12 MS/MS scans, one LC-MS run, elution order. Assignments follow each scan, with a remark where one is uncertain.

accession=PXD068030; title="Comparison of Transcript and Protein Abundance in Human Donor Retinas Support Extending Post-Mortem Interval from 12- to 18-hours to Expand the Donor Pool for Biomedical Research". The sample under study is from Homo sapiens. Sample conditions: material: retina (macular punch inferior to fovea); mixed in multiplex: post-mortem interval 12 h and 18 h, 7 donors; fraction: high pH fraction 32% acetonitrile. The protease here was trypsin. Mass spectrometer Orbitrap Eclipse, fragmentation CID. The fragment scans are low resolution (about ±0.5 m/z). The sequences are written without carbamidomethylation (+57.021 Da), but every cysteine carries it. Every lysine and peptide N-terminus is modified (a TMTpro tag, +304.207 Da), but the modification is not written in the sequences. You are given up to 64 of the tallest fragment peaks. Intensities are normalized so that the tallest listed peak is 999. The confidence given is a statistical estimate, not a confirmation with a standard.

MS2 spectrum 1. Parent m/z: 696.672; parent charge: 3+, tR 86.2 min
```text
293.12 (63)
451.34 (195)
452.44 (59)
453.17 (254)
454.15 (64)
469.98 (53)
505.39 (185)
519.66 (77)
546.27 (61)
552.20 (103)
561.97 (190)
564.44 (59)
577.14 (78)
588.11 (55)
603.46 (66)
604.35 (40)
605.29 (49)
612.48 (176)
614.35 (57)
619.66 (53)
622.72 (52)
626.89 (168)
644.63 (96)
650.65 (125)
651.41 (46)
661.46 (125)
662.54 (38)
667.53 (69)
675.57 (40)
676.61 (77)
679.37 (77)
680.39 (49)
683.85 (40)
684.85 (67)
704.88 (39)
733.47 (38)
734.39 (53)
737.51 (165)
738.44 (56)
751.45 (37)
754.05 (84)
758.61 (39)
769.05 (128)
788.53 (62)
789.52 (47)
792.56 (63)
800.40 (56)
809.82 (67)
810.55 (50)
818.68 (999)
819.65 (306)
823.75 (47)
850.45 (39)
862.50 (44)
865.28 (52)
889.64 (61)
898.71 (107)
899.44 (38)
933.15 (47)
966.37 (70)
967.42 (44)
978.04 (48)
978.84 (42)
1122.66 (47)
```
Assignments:
293.12,y2
453.17,y3
552.20,y4
737.51,y6
865.28,y7
966.37,y8
546.27,b3
862.50,b6
505.39,b7^2+
1122.66,b8
561.97,b8^2+
612.48,b9^2+
769.05,b12^2+
818.68,b13^2+
898.71,b14^2+
454.15,y3 M+1
738.44,y6 M+1
967.42,y8 M+1
Top candidate: GALMANFLTQGQVCCN, probability 0.90
Mods: only the fixed ones; Order not shown by the fragments: G1-L3, M4-N6, G11-Q12, C15-N16

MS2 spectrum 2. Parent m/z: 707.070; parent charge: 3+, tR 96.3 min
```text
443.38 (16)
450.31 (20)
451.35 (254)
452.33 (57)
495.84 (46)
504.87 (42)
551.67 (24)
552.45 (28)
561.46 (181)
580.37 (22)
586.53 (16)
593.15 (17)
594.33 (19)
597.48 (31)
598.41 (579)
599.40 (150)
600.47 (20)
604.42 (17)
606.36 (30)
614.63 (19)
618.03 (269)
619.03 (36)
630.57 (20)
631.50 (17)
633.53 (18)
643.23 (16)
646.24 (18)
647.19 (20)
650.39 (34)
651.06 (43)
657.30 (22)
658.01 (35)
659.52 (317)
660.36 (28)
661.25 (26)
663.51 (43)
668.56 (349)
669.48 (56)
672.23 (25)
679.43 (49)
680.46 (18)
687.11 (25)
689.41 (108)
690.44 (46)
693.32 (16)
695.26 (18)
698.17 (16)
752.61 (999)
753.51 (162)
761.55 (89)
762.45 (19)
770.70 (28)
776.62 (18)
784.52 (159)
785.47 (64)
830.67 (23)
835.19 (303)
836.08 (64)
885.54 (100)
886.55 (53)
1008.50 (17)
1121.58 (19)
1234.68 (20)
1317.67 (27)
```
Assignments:
451.35,y1
598.41,y2
784.52,y3
885.54,y4
1008.50,b7
504.87,b7^2+
1121.58,b8
561.46,b8^2+
1234.68,b9
618.03,b9^2+
668.56,b10^2+
761.55,b11^2+
835.19,b12^2+
580.37,y2-18
495.84,b7-18^2+
552.45,b8-18^2+
659.52,b10-18^2+
752.61,b11-18^2+
452.33,y1 M+1
599.40,y2 M+1
785.47,y3 M+1
886.55,y4 M+1
Top candidate: DVTDTTALITWFK, probability 0.99
Mods: only the fixed ones; Order not shown by the fragments: D1-A7

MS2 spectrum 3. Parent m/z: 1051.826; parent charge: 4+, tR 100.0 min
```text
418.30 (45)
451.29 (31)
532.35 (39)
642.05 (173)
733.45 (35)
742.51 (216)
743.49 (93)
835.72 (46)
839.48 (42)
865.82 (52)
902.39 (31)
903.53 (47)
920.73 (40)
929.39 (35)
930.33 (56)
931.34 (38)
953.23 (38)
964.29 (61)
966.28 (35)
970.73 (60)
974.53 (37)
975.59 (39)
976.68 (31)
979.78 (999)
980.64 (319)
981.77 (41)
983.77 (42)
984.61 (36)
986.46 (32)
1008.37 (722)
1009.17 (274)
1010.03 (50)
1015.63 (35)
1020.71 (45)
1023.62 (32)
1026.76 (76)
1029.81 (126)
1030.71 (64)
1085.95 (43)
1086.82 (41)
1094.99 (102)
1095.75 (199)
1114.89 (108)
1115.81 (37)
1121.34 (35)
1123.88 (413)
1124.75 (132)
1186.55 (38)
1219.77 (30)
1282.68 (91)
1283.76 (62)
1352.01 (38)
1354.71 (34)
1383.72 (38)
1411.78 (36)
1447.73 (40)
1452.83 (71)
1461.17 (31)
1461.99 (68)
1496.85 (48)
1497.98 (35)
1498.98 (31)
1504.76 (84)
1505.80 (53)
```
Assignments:
1282.68,y12
642.05,y12^2+
1383.72,y13
1496.85,y14
979.78,y19^2+
1008.37,y20^2+
1121.34,y22^2+
418.30,b1
532.35,b2
742.51,b4
839.48,b5
1094.99,b19^2+
1123.88,b20^2+
1029.81,b18-18^2+
1114.89,b20-18^2+
743.49,b4 M+1
1283.76,y12 M+1
1497.98,y14 M+1
Top candidate: INPLPGGRN[Deamidated]FSGTASTSLLGPPPGLLTPPVATELSQNAR picked at isotope +1, probability 0.75 / INPLPGGRNFSGTASTSLLGPPPGLLTPPVATELSQN[Deamidated]AR picked at isotope +1, probability 0.10 / something else, probability 0.15

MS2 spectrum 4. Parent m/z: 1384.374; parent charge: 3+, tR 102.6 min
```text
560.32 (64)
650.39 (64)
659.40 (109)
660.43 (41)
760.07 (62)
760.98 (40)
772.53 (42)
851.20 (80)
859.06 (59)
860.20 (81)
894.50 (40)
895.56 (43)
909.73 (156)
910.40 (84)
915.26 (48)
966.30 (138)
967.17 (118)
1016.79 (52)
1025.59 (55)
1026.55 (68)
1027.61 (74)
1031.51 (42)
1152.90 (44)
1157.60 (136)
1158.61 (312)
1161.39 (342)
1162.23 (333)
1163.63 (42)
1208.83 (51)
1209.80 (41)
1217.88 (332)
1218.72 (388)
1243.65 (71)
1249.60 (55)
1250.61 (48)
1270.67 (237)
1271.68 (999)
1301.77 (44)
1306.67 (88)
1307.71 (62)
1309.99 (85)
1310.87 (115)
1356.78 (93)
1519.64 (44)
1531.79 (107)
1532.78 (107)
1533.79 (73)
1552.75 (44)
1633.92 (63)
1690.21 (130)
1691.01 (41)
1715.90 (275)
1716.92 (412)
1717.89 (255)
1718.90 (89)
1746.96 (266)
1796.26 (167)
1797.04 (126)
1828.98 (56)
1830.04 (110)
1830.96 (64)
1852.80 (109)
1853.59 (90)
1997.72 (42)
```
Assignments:
560.32,y5
659.40,y6
772.53,y7
1531.79,y14
1715.90,y16
1828.98,y17
915.26,y17^2+
650.39,b3
894.50,b5
1031.51,b6
760.07,b11^2+
860.20,b13^2+
909.73,b14^2+
966.30,b15^2+
1161.39,b19^2+
1217.88,b20^2+
1309.99,b22^2+
1157.60,y22-18^2+
1208.83,b20-18^2+
1306.67,y12 or b9
660.43,y6 M+1
1532.78,y14 M+1
Top candidate: VMDMLHSMGPDTVVITSSDLPSPQGSNYLIVLGSQR picked at isotope +2, probability 0.65 / VMDMLHSMGPDTVVITSSDLPSPQGSN[Deamidated]YLIVLGSQR picked at isotope +1, probability 0.25

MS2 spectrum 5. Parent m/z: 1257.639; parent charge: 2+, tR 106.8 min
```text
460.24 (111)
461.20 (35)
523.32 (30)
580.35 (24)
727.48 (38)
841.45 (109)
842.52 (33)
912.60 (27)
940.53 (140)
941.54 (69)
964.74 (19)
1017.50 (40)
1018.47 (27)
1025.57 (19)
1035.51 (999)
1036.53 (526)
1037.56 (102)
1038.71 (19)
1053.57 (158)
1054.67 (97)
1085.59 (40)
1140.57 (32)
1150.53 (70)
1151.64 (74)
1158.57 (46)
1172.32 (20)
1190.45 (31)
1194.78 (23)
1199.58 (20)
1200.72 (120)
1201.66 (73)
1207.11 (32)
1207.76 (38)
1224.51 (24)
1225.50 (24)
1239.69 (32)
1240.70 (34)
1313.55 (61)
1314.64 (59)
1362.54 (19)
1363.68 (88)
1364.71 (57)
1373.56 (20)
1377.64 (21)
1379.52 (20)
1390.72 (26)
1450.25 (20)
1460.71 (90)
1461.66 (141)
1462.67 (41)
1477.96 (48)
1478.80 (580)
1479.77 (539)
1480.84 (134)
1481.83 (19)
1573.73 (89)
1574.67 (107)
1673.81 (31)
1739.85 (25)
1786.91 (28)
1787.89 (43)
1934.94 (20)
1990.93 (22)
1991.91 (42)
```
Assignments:
460.24,y4
1035.51,y9
1150.53,y10
1313.55,y11
1460.71,y12
1573.73,y13
1786.91,y15
1990.93,y17
523.32,b2
580.35,b3
727.48,b4
841.45,b5
940.53,b6
1053.57,b7
1200.72,b8
1363.68,b9
1478.80,b10
1017.50,y9-18
1461.66,b10-17
912.60,a6
1025.57,a7
461.20,y4 M+1
842.52,b5 M+1
941.54,b6 M+1
1036.53,y9 M+1
1054.67,b7 M+1
1201.66,b8 M+1
1314.64,y11 M+1
1364.71,b9 M+1
1462.67,b10-17 M+1
1479.77,b10 M+1
1574.67,y13 M+1
Top candidate: AFGFNVLFYDPYLSDGVER picked at isotope +1, probability 0.98
Mods: only the fixed ones; Order not shown by the fragments: A1-F2, P11-D15, G16-R19

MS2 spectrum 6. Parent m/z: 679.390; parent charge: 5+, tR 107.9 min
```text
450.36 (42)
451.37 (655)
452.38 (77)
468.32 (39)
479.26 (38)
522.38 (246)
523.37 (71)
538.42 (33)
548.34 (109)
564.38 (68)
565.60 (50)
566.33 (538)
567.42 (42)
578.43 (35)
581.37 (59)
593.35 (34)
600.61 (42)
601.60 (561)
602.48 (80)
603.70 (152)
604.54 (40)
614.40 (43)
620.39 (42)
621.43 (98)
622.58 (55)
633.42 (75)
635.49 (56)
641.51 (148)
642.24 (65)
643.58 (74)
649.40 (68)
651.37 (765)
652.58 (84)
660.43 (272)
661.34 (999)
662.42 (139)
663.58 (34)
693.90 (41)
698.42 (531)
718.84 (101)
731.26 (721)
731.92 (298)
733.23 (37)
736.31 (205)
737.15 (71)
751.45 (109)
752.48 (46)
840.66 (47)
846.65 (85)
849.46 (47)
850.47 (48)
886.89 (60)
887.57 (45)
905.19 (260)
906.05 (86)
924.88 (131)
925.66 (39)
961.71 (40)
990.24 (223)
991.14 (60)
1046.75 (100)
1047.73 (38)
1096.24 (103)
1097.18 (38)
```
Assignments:
451.37,y1
522.38,y2
621.43,y3
601.60,y9^2+
651.37,y10^2+
905.19,b13^2+
990.24,b15^2+
1046.75,b16^2+
1096.24,b17^2+
452.38,y1 M+1
Top candidate: AFSEADMERPLQELGLVPSAVLIVAK picked at isotope +1, probability 0.90
Mods: only the fixed ones; Order not shown by the fragments: A1-E13, L14-G15, P18-I23

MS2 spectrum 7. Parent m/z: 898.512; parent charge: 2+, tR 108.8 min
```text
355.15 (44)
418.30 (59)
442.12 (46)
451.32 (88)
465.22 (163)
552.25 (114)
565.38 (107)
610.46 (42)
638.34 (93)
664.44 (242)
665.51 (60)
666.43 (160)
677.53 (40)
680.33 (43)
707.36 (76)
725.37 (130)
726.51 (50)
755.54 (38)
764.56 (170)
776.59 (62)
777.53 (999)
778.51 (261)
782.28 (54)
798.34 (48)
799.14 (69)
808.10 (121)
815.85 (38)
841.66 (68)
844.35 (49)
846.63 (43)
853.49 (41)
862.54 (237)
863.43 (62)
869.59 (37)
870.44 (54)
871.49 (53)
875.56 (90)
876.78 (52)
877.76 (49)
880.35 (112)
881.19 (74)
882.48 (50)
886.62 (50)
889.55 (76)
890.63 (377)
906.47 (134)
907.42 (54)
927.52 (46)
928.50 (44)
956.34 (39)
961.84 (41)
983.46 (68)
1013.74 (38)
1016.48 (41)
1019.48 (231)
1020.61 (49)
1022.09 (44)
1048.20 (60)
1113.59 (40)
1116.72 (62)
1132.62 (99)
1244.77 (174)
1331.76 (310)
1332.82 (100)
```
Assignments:
465.22,y4
552.25,y5
680.33,y6
906.47,y8
1019.48,y9
1132.62,y10
418.30,b1
565.38,b2
664.44,b3
777.53,b4
890.63,b5
1116.72,b7
1244.77,b8
1331.76,b9
862.54,a5
665.51,b3 M+1
778.51,b4 M+1
907.42,y8 M+1
1020.61,y9 M+1
1332.82,b9 M+1
Top candidate: LFVLLPEQSPVSY, probability 0.99
Mods: only the fixed ones; Order not shown by the fragments: P6-E7, P10-Y13

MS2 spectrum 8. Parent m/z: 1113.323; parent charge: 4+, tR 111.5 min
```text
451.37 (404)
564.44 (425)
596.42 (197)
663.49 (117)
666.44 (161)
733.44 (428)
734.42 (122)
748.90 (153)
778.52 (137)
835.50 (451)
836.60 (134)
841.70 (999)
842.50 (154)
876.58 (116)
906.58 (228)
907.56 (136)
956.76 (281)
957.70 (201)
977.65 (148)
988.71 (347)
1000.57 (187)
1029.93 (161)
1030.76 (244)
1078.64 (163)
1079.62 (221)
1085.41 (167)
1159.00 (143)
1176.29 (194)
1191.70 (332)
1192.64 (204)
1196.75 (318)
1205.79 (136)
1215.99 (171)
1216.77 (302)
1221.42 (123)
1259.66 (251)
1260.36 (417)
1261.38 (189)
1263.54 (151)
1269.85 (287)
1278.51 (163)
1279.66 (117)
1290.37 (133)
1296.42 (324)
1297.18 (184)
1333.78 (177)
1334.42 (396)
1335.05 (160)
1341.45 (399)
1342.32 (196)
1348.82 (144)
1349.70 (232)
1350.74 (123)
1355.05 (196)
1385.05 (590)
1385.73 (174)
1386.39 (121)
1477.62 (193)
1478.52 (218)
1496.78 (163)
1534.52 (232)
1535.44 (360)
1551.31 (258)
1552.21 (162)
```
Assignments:
451.37,y1
564.44,y2
663.49,y3
778.52,y4
835.50,y5
906.58,y6
977.65,y7
1078.64,y8
956.76,y16^2+
1159.00,y20^2+
1341.45,y23^2+
1385.05,y24^2+
733.44,b4
1191.70,b8
1349.70,b10
1496.78,b11
841.70,b13^2+
1269.85,b21^2+
1534.52,b26-18^2+
1259.66,y22^2+ or y10-18
1477.62,y26^2+ or b25-18^2+
734.42,b4 M+1
836.60,y5 M+1
907.56,y6 M+1
1192.64,b8 M+1
1350.74,b10 M+1
Top candidate: ATQQPFDVSAFNASYSDSGLFGIYTISQATAAGDVIK picked at isotope +1, probability 0.55 / ATQQPFDVSAFN[Deamidated]ASYSDSGLFGIYTISQATAAGDVIK, probability 0.20 / something else, probability 0.25

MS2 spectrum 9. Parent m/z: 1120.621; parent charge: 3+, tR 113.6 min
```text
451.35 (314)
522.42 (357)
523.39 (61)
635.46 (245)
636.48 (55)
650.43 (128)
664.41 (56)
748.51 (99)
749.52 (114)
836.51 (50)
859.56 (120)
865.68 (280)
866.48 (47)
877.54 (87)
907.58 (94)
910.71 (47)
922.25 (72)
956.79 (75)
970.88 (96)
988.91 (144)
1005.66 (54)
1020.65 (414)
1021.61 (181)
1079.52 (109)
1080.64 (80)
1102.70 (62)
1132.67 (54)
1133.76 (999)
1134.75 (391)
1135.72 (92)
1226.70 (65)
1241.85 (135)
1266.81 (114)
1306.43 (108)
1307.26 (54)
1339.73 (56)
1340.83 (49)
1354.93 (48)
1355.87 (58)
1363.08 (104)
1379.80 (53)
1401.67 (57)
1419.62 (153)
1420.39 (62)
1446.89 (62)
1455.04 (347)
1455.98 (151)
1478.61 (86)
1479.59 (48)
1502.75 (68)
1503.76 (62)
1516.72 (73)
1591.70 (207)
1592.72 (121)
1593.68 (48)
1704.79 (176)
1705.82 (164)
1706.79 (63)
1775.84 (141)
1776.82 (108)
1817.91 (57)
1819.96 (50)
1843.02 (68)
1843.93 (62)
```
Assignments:
451.35,y1
522.42,y2
635.46,y3
748.51,y4
877.54,y5
1005.66,y6
1266.81,y8
1379.80,y9
1226.70,y18^2+
664.41,b3
836.51,b5
907.58,b6
1020.65,b7
1133.76,b8
1819.96,b14
910.71,b14^2+
1241.85,b19^2+
1306.43,b20^2+
1363.08,b21^2+
1419.62,b22^2+
1455.04,b23^2+
859.56,y5-18
1102.70,y7-17
523.39,y2 M+1
1021.61,b7 M+1
1134.75,b8 M+1
Top candidate: LFVATALLPEETETCLFNQEILAK picked at isotope +1, probability 0.99
Mods: only the fixed ones; Order not shown by the fragments: L1-V3, A4-T5, P9-T14, F17-N18

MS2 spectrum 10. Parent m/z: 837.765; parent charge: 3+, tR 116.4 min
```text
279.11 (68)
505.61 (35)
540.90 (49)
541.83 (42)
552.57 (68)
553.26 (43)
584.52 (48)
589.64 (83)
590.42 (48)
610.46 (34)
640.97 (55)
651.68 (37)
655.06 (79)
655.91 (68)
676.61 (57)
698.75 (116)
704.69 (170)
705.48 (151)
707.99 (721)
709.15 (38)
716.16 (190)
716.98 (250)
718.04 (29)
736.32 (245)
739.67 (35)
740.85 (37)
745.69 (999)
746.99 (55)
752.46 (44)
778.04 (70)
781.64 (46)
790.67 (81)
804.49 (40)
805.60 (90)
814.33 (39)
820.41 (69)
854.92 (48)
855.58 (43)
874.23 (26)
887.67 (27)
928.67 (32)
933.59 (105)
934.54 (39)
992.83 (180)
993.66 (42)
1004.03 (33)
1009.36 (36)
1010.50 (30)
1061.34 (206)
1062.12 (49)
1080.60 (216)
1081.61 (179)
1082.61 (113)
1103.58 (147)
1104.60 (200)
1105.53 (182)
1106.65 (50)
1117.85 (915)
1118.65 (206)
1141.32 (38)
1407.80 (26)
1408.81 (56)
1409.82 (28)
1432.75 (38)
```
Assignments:
1103.58,y9
552.57,y9^2+
716.16,y12^2+
1080.60,b7
589.64,b8^2+
655.06,b9^2+
1407.80,b10
704.69,b10^2+
1081.61,b7 M+1
Top candidate: TLLDDFAPMVPQLCEMLGR picked at isotope +1, probability 0.45 / something else, probability 0.55

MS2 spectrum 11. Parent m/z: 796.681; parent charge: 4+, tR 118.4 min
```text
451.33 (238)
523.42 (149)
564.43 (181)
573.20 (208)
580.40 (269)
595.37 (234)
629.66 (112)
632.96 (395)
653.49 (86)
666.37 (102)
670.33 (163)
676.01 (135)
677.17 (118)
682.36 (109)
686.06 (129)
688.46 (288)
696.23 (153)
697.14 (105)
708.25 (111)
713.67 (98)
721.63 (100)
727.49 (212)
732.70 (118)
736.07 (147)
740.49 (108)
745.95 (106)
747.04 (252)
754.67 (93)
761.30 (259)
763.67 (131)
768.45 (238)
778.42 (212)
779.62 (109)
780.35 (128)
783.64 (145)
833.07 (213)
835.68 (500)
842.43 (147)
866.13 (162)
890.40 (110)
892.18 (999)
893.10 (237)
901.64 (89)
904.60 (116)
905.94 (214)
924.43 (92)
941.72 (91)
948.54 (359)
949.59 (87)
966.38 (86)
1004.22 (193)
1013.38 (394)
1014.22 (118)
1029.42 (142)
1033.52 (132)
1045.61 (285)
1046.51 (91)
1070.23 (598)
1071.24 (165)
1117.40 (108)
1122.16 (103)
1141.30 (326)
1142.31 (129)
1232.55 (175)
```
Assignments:
573.20,y5
688.46,y6
948.54,y8
1045.61,y9
736.07,b11^2+
835.68,b13^2+
892.18,b14^2+
1013.38,b16^2+
1070.23,b17^2+
740.49,b5-18
949.59,y8 M+1
1046.51,y9 M+1
Top candidate: LGDPAEYAHLVQAIIENPFLN[Deamidated]GEVIR, probability 0.85 / something else, probability 0.15
Mods: deamidation on N21; Order not shown by the fragments: L1-V11, Q12-A13, I15-E16, F19-L20, G22-R26

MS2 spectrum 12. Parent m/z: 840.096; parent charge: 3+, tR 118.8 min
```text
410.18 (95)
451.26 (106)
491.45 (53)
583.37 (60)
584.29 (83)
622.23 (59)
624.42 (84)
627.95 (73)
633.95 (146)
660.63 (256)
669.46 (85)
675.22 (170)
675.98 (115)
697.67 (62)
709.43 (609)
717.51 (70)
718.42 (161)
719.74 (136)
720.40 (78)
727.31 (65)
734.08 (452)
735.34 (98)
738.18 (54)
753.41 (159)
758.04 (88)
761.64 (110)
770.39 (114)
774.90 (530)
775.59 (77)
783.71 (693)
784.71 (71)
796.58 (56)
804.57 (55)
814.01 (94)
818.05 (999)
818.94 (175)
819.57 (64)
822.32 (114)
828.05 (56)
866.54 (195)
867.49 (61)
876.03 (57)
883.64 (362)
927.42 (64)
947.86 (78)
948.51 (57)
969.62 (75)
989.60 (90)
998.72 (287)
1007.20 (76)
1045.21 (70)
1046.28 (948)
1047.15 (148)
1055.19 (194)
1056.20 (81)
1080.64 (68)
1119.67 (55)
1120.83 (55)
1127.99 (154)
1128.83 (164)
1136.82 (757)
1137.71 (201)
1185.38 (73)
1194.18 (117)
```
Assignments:
410.18,y3
624.42,y5
753.41,y6
866.54,y7
1080.64,y9
719.74,b10^2+
770.39,b11^2+
883.64,b13^2+
998.72,b15^2+
1055.19,b16^2+
1136.82,b17^2+
1194.18,b18^2+
735.34,y6-18
761.64,b11-18^2+
818.05,b12-18^2+
989.60,b15-18^2+
1046.28,b16-18^2+
867.49,y7 M+1
Top candidate: SCETQAWSIATILETLYDL, probability 0.90
Mods: only the fixed ones; Order not shown by the fragments: S1-A10